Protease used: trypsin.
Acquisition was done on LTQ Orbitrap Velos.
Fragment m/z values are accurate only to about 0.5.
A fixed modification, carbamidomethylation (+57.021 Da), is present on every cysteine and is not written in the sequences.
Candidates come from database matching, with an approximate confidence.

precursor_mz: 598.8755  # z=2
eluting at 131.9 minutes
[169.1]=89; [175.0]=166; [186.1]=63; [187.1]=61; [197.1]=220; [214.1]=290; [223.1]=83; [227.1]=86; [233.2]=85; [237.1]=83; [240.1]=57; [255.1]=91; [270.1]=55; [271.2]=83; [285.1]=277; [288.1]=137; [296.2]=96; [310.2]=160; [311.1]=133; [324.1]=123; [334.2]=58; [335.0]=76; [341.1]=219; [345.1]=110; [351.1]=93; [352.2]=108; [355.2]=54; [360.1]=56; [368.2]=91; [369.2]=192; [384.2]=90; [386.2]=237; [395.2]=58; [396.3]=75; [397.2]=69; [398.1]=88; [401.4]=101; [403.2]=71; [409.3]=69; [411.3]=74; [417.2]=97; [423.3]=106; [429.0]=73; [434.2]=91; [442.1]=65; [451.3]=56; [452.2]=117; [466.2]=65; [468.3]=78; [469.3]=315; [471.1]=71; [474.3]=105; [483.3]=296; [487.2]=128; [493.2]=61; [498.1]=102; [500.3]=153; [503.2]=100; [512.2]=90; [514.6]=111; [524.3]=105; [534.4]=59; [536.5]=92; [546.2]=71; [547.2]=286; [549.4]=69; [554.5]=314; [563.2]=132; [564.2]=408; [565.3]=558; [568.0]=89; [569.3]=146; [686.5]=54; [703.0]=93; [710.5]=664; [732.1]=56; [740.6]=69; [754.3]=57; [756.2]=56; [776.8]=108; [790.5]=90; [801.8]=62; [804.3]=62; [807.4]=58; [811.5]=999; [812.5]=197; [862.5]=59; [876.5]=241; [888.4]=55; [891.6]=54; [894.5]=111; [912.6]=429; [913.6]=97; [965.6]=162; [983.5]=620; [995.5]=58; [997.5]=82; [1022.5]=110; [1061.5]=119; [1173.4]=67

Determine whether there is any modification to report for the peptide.
None.

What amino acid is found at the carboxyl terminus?
Arginine (R).

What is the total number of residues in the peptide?
11 amino acid residues.

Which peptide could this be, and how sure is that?
VNATTIPVLLR
Assignment confidence: 98%
Competing matches: none

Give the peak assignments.
* 811.5 = y7
* 710.5 = y6
* 983.5 = y9
* 912.6 = y8
* 469.3 = b5-18
* 214.1 = b2
* 285.1 = b3
* 386.2 = b4
* 197.1 = b2-17
* 812.5 = y7 M+1
* 175.0 = y1
* 965.6 = y9-18
* 500.3 = y4
* 288.1 = y2
* 487.2 = b5
* 894.5 = y8-18
* 1022.5 = b10
* 401.4 = y3
* 913.6 = y8 M+1
* 368.2 = b4-18
* 384.2 = y3-17
* 271.2 = y2-17
* 549.4 = y10(2+)
* 186.1 = a2
* 270.1 = y2-18
* 891.6 = b9-18

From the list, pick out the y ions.
y1, y2, y3, y4, y6, y7, y8, y9 and y10.

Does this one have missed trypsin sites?
None were missed.

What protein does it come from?
PCI domain family protein (CGC20_22505, A0A3S7WWF6), residues 28 to 38 (not unique: other genes encoding it, 1).

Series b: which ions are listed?
b2, b3, b4, b5 and b10.